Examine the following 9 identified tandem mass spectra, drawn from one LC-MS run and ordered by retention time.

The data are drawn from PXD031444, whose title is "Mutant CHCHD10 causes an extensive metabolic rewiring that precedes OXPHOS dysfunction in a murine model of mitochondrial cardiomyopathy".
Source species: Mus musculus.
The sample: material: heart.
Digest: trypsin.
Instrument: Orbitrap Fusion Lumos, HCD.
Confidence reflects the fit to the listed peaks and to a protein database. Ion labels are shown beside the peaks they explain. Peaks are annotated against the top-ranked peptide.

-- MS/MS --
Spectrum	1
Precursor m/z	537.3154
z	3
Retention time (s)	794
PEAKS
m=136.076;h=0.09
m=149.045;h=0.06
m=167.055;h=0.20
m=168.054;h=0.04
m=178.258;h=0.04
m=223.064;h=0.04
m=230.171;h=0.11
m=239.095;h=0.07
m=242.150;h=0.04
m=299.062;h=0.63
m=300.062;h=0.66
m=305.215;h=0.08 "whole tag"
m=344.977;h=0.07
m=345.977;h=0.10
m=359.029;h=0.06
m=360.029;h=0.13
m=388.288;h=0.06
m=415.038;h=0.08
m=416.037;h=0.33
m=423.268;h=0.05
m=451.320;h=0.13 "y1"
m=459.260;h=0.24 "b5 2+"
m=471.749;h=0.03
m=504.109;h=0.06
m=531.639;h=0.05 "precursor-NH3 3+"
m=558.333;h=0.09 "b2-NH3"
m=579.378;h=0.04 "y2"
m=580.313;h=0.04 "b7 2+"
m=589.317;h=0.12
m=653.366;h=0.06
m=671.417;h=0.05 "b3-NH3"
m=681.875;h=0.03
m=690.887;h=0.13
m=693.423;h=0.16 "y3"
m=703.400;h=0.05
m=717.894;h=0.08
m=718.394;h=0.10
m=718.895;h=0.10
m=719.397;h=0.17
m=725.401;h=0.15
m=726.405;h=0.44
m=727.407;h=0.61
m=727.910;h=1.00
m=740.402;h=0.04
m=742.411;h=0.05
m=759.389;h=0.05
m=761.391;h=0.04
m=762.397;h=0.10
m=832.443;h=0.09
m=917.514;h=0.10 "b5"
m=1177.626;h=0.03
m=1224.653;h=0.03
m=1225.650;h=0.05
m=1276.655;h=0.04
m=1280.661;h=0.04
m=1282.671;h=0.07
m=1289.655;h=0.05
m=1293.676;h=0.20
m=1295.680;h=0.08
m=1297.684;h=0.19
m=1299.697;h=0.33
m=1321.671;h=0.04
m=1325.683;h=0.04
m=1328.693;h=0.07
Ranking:
1. [TMTpro]-NRINDNQK[TMTpro]: 90%
Precursor mass error: +3.1 ppm
Protein match: Troponin T, cardiac muscle (Tnnt2, P50752)
Organism: Mus musculus
Precursor neutral mass: 1608.924 Da

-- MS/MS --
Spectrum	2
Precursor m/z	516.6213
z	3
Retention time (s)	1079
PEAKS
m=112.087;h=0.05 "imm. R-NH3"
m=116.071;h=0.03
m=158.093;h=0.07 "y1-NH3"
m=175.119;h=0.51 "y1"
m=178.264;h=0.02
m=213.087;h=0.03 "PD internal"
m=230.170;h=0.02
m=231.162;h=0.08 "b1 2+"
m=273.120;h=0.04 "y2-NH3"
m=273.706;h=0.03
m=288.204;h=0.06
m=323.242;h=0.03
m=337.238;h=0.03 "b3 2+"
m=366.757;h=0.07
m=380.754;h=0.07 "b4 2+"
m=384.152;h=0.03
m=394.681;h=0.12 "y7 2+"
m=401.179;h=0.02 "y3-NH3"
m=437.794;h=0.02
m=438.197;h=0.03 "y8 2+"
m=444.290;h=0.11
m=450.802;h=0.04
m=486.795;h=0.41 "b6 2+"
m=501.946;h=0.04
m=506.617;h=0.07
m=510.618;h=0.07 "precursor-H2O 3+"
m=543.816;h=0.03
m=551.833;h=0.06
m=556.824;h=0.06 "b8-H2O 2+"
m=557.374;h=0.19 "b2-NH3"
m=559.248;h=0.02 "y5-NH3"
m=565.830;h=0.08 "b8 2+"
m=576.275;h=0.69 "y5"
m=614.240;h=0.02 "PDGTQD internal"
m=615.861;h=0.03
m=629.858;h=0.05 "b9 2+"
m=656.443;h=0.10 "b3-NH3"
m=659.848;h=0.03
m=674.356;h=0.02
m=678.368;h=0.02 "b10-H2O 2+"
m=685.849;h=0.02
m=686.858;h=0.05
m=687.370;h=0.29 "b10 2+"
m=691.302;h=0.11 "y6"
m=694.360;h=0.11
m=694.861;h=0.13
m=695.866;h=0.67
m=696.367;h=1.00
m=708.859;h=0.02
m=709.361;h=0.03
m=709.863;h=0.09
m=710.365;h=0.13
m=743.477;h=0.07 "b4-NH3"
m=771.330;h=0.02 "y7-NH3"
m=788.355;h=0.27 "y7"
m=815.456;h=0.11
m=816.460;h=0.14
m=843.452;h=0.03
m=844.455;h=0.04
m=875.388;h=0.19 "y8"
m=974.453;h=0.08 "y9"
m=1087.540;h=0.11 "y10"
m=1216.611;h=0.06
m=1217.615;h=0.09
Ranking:
1. [TMTpro]-RLVSPDGTQDR: 99%
Precursor mass error: +2.1 ppm
Protein match: ADAMTS-like 5 (Adamtsl5, D3Z689)
Organism: Mus musculus
Precursor neutral mass: 1546.842 Da

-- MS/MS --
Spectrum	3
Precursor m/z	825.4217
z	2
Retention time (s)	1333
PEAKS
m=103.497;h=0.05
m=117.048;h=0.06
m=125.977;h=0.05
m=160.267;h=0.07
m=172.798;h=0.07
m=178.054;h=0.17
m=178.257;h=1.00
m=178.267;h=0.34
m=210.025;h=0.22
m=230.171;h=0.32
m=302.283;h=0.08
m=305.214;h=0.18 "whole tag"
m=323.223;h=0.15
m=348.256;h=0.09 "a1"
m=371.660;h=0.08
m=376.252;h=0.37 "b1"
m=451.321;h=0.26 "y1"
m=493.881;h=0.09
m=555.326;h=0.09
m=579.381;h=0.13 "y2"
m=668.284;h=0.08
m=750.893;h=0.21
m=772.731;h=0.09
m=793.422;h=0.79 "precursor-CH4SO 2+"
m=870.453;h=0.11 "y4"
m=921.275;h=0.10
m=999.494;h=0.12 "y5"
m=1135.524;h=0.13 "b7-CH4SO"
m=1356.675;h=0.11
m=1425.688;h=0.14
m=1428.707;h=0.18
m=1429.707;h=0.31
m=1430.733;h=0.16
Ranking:
1. [TMTpro]-AM[Oxidation]QEC[Carbamidomethyl]MQK[TMTpro]: 99%
Precursor mass error: +3.4 ppm
Protein match: Mitochondrial intermembrane space import and assembly protein 40 (Chchd4, Q8VEA4)
Organism: Mus musculus
Precursor neutral mass: 1648.829 Da

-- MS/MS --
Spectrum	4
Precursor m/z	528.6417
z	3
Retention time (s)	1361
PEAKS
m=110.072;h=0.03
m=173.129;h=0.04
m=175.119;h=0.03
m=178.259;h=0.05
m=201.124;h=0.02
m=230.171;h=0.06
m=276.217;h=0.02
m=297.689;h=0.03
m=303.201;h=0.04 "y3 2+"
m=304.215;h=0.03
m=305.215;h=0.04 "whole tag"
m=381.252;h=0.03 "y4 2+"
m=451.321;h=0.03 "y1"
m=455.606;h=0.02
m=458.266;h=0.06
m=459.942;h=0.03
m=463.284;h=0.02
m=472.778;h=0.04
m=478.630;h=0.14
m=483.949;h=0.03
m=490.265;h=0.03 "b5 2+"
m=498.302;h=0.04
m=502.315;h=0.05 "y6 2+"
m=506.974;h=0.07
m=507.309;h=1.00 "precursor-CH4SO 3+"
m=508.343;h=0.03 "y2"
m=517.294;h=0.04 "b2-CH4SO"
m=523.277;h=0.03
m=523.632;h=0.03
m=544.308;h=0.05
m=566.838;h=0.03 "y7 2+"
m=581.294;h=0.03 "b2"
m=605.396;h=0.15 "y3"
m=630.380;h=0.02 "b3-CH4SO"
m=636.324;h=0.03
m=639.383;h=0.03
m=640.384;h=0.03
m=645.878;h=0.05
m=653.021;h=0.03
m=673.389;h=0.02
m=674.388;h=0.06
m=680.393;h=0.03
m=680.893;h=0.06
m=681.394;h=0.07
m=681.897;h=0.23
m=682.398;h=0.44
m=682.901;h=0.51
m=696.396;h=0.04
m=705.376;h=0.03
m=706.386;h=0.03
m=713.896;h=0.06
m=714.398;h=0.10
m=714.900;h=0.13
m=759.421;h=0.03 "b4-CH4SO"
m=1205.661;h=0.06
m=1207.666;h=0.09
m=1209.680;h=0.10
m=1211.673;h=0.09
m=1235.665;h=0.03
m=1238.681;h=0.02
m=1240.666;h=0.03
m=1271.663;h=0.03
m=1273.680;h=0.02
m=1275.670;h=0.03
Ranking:
1. [TMTpro]-M[Oxidation]ELERPGK[TMTpro]: 90%
Precursor mass error: +2.2 ppm
Precursor neutral mass: 1582.903 Da

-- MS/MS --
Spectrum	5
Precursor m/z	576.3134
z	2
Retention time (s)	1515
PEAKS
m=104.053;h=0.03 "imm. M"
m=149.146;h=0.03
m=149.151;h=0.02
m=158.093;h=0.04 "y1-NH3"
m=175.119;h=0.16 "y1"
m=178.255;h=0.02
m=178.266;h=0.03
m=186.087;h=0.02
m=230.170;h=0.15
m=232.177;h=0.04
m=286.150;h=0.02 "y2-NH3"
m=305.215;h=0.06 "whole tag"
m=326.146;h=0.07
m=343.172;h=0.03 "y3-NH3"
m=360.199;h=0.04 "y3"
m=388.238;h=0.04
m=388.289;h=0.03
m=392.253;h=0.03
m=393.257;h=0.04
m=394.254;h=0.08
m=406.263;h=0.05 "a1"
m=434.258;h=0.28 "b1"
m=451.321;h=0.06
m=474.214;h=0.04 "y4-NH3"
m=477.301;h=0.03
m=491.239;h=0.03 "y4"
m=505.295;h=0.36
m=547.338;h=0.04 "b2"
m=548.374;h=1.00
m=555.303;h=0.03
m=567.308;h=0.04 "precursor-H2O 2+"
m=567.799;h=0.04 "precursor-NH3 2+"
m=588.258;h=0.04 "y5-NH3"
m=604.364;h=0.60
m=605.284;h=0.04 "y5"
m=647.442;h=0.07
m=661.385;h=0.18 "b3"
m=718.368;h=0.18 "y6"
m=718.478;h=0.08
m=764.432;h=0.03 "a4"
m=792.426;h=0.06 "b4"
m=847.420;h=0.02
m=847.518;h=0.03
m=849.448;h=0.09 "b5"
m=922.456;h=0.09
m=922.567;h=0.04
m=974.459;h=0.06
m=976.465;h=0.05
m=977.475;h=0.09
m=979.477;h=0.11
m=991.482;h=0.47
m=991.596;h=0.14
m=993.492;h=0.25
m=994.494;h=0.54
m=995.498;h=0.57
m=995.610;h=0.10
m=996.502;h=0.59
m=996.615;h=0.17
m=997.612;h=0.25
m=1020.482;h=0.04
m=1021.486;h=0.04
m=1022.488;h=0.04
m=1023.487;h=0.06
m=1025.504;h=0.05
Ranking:
1. [TMTpro]-ELNMGQR: 99%
Precursor mass error: +2.9 ppm
Protein match: Medium-chain specific acyl-CoA dehydrogenase, mitochondrial (Acadm, P45952)
Organism: Mus musculus
Precursor neutral mass: 1150.612 Da

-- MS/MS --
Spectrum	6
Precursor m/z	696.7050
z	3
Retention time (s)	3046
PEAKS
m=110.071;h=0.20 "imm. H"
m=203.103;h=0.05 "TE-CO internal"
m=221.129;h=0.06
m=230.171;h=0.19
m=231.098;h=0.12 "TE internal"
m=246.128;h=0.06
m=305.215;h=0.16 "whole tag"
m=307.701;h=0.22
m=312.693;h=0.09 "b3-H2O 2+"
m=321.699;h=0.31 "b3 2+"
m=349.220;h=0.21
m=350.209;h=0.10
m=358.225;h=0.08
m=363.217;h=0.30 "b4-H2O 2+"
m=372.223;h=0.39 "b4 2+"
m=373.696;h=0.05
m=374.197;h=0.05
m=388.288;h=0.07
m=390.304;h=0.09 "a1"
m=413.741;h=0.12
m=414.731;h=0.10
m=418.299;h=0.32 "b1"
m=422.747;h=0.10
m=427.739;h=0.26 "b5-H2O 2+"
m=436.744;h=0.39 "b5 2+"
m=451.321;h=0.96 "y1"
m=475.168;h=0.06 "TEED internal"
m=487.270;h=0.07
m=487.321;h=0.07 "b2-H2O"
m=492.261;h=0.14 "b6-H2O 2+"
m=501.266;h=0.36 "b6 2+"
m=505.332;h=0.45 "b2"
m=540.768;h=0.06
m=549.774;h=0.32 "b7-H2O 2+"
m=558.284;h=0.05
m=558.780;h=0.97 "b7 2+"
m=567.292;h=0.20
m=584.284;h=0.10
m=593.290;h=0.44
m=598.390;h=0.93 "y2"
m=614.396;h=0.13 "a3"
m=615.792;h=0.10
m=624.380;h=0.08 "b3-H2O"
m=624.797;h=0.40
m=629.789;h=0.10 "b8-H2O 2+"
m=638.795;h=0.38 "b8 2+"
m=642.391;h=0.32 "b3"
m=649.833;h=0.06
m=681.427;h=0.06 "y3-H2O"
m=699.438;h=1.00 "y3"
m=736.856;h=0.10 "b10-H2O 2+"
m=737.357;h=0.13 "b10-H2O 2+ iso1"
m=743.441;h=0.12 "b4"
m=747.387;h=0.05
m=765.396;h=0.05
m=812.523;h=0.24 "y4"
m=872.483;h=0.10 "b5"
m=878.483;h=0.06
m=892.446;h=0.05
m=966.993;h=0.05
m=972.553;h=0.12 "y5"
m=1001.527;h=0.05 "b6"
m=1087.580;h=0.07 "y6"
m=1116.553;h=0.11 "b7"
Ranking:
1. [TMTpro]-ISHTEEDC[Carbamidomethyl]LTFK[TMTpro]: 99%
Precursor mass error: +3.7 ppm
Protein match: Complement C3 (C3, P01027)
Organism: Mus musculus
Precursor neutral mass: 2087.093 Da

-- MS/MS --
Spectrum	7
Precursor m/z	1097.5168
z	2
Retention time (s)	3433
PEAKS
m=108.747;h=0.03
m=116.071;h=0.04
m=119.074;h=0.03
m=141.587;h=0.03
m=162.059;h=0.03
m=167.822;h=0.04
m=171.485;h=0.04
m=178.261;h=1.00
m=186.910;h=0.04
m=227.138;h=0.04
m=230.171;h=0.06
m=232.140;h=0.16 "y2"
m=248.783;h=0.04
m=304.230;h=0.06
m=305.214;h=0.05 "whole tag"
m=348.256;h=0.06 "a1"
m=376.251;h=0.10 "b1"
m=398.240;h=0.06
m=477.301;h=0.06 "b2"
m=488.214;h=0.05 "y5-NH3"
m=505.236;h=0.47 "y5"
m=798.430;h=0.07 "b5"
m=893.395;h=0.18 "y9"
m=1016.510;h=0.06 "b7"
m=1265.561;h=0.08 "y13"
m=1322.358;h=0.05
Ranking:
1. [TMTpro]-ATFSSMSGLDSVSDSGEGR: 90%
Precursor mass error: +0.5 ppm
Protein match: LIM domain only 7 (Lmo7, A0AAQ4VMW3)
Organism: Mus musculus
Precursor neutral mass: 2193.019 Da

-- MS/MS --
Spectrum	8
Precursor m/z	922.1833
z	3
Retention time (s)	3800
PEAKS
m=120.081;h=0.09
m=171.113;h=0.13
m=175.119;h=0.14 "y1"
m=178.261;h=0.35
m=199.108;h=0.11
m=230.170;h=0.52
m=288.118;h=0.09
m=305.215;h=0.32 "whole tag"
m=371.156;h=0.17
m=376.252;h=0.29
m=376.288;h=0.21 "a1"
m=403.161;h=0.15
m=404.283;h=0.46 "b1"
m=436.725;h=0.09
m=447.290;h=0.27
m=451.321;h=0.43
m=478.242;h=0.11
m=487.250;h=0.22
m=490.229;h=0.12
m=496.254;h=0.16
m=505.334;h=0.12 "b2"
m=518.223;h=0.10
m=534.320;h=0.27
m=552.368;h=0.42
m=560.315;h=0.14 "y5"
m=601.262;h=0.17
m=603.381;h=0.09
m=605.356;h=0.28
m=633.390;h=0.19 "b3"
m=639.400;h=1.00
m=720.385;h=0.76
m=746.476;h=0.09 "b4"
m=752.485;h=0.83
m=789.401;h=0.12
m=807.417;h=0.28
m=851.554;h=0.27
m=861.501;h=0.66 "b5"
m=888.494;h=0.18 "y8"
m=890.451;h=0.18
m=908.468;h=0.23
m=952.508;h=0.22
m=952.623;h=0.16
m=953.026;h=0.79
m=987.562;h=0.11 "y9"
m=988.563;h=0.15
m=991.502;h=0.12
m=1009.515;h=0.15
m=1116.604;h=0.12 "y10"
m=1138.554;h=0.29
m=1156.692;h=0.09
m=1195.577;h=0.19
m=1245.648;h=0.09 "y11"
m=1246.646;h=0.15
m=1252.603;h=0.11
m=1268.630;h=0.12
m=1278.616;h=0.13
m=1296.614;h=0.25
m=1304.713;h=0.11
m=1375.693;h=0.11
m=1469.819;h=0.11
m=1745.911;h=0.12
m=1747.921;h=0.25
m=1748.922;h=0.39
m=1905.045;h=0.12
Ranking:
1. [TMTpro]-VTQLDPK[TMTpro]EEEVSLQGINTR: 99%
Precursor mass error: +0.6 ppm
Protein match: Actin-binding protein WASF2 (Wasf2, Q8BH43)
Organism: Mus musculus
Precursor neutral mass: 2763.528 Da
Likely interfering peptide: [TMTpro]-AASADSTTEGTPTDGFTVLSTK[TMTpro], charge 3, m/z 922.48; its peaks: 447.290 = b2, 451.321 = y1, 534.320 = b3, 552.368 = y2, 605.356 = b4, 639.400 = y3, 720.385 = b5, 752.485 = y4, 807.417 = b6, 851.554 = y5, 908.468 = b7, 1009.515 = b8, 1138.554 = b9, 1156.692 = y8, 1195.577 = b10, 1469.819 = y11

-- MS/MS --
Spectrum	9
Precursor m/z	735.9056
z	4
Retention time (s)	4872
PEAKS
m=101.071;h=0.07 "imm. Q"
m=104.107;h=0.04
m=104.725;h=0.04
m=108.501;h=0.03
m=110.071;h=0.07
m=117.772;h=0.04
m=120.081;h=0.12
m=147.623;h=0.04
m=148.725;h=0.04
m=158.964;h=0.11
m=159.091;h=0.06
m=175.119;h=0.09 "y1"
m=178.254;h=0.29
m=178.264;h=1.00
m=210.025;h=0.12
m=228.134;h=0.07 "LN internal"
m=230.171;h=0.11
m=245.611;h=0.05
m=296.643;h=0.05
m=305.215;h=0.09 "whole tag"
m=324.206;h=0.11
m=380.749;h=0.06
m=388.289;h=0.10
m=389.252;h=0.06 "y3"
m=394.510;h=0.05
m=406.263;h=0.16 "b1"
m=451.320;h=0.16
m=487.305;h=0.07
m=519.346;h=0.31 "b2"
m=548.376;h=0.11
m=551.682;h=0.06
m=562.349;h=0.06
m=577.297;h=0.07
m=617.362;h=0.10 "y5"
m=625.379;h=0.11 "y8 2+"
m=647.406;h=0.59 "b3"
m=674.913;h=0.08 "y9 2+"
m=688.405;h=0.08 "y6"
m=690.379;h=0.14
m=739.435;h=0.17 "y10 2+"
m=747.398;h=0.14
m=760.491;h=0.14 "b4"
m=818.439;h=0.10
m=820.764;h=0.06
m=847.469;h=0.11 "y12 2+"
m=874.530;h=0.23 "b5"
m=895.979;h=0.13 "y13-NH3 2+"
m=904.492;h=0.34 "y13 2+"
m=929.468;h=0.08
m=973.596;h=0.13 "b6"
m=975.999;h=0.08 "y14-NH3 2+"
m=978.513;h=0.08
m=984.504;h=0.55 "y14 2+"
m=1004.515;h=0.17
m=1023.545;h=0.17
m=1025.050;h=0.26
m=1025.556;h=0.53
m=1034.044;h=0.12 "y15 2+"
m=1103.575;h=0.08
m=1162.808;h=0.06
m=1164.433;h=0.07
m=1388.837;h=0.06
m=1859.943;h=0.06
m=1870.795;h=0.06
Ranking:
1. [TMTpro]-TIQLNVC[Carbamidomethyl]NSEEVEK[TMTpro]AVETIR: 99%
Precursor mass error: +1.7 ppm
Protein match: D-beta-hydroxybutyrate dehydrogenase, mitochondrial (Bdh1, Q80XN0)
Organism: Mus musculus
Precursor neutral mass: 2939.593 Da